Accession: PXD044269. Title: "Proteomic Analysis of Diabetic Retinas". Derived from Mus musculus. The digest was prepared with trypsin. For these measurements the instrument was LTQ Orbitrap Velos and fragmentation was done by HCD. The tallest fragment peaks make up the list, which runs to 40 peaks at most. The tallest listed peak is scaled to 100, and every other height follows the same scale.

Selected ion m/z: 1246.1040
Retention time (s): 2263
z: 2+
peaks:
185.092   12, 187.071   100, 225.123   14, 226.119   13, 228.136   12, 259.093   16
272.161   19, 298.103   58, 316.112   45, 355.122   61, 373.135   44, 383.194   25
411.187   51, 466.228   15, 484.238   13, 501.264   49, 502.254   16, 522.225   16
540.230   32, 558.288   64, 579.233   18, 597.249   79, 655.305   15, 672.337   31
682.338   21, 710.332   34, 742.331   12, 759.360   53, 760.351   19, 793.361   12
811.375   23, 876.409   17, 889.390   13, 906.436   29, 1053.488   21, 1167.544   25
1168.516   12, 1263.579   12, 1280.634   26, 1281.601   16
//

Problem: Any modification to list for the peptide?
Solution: Yes. Reportable: cyclisation to pyroglutamate on the N-terminus.

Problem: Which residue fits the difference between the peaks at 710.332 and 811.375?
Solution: Observed difference: 101.043. Matching residue: threonine (T). Residue mass: 101.048.

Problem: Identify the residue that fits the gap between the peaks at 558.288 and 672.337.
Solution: Observed difference: 114.049. Matching residue: asparagine (N). Residue mass: 114.043.

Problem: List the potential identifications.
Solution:
  (pyro)-QLGEEGITTEAVLNFFSNGPQEK - 99%

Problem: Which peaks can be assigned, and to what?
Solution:
int(GE): 187.071
b2: 225.123
int(PQ): 226.119
int(EE): 259.093
int(GIT): 272.161
int(GEE-H2O): 298.103
int(GEE): 316.112
int(GEEG): 373.135
a4: 383.194
b4: 411.187
y4-NH3: 484.238
y4: 501.264
b5-H2O: 522.225
b5: 540.230
y5: 558.288
b6-H2O: 579.233
b6: 597.249
y6-NH3: 655.305
y6: 672.337
a7: 682.338
b7: 710.332
y7-NH3: 742.331
y7: 759.360
b8-H2O: 793.361
b8: 811.375
y8-NH3: 889.390
y8: 906.436
y9: 1053.488
y10: 1167.544
y11-NH3: 1263.579
y11: 1280.634

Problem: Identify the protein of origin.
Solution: Retinal-specific phospholipid-transporting ATPase ABCA4 (Abca4, O35600), residues 467 to 489.

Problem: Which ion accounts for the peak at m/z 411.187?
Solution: Identity of m/z 411.187: b4 - the first 4 residues (QLGE), charge 1+.

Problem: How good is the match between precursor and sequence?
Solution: The expected m/z is 1246.1030, making the error +0.8 ppm.